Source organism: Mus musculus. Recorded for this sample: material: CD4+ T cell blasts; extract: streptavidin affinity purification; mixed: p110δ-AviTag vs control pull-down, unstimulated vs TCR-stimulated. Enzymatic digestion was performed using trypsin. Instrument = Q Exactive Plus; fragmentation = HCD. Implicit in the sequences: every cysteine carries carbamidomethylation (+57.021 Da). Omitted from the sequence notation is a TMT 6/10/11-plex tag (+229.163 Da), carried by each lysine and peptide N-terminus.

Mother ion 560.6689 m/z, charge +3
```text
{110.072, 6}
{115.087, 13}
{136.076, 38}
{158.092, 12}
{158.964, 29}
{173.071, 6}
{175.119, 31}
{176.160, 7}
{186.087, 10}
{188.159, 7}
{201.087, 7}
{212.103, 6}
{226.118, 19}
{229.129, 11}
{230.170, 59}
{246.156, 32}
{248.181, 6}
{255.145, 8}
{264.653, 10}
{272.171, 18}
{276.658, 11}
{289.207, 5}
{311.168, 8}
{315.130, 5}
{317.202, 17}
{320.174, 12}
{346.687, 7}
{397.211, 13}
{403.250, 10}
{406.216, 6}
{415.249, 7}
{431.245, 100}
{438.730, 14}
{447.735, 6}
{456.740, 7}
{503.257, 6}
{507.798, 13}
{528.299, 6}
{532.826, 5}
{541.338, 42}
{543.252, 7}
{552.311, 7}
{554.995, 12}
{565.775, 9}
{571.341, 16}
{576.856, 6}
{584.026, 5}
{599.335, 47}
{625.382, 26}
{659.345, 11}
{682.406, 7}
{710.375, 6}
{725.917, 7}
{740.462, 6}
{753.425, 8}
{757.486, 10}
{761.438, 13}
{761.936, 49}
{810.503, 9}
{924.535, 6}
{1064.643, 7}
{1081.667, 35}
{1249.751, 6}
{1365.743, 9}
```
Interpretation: SNPAPQVQKPR [0.99]
Modifications: only the fixed ones
Formula: C68[13C]8H128N20[15N]2O20
Error: -2.1 ppm
Explained intensity: 55%
Fragment assignments:
158.092: y1-NH3
175.119: y1
212.103: int. NP
226.118: int. PQ
230.170: whole tag
255.145: y2-NH3
272.171: y2
289.207: a1
317.202: b1
403.250: a2
431.245: b2
528.299: b3
532.826: y7-NH3 2+
541.338: y7 2+
554.995: precursor-NH3 3+
571.341: a4
576.856: y8 2+
599.335: b4
625.382: y9 2+
682.406: y10 2+
740.462: y4-NH3
757.486: y4
810.503: int. PQVQK
1064.643: y7-NH3
1081.667: y7
1249.751: y9